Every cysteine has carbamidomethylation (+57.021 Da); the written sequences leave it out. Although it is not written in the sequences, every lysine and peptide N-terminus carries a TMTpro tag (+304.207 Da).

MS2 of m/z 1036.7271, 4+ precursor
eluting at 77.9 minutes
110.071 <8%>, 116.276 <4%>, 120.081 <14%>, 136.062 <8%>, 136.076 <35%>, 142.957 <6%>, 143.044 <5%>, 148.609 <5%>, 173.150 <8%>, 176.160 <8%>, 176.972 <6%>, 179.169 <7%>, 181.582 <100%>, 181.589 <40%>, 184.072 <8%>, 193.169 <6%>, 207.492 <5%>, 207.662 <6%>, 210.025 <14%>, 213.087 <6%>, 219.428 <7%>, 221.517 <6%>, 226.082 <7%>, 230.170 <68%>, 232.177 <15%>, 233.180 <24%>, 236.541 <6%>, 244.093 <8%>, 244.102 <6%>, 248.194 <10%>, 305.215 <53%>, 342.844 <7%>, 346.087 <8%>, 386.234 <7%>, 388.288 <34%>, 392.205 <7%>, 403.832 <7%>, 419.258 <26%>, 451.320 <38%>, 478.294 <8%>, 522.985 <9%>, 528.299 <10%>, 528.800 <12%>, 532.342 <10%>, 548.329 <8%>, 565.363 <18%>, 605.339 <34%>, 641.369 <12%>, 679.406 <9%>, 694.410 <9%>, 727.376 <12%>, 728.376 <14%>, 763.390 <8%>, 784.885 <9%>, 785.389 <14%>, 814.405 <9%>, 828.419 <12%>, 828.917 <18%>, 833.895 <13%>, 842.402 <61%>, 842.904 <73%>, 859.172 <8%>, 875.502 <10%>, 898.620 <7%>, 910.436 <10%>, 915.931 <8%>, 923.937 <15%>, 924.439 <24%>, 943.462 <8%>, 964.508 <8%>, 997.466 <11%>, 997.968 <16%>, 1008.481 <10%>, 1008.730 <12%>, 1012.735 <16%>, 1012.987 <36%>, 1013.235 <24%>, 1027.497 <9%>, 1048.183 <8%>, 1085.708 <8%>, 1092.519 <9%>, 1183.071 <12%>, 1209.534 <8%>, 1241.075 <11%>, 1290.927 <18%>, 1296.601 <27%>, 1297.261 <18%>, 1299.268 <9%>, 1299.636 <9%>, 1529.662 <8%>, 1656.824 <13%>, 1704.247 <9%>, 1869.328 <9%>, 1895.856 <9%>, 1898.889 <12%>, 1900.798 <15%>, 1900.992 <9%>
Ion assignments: 451.320 is y1 +K, 565.363 is y2 +N, 679.406 is y3 +N, 528.299 is y6++ +YGR, 828.419 is y11++, 419.258 is b1 +N, 605.339 is b5++, 727.376 is b7++ +ED, 784.885 is b8++ +D, 842.402 is b9++ +D, 923.937 is b10++ +Y, 997.466 is b11++ +F, 875.502 is y5-NH3, 833.895 is b9-NH3++, 346.087 is internal DDD, 120.081 is imm F, 136.076 is imm Y, 305.215 is cleaved tag, 528.800 is y6++ isotope, 785.389 is b8++ isotope, 828.917 is y11++ isotope, 842.904 is b9++ isotope, 924.439 is b10++ isotope, 997.968 is b11++ isotope
Interpretation: NKNEDEDDDYFVS[Phospho]NDNEVEEYGRNNK [0.85]
PTMs: phosphorylation on S13; Theoretical neutral mass: 4142.8800 Da; Mass error: -0.2 ppm; Share of listed intensity explained: 37%; Backbone bonds with an ion: 12 of 25; Protein: DUF4211 domain-containing protein (PF3D7_1357400, A0A5K1K8N6); Location: 523-548; Residues the ladder does not order: K2-D5, E6-D7, V12-D15, N16-E20, Y21-R23

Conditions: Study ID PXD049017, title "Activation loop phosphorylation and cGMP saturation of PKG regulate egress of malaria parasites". Biological source: Plasmodium falciparum 3D7. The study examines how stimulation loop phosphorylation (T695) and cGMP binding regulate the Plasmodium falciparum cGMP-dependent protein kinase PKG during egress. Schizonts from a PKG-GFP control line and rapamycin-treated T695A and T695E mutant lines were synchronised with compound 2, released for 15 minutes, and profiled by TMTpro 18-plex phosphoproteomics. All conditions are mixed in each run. Conditions of this sample: strain: 3D7; material: schizonts; treatment: compound 2 for 2 h then washout for 15 min; extract: phosphopeptides (SMOAC TiO2 and Fe-NTA), high pH reversed-phase fraction; tmt mix: PKG-GFP control, pkg T695A and pkg T695E lines (rapamycin treated), 3 biological x 2 technical replicates; fraction: 4. Cleavage enzyme: trypsin. Mass spectrometer Orbitrap Eclipse, fragmentation HCD.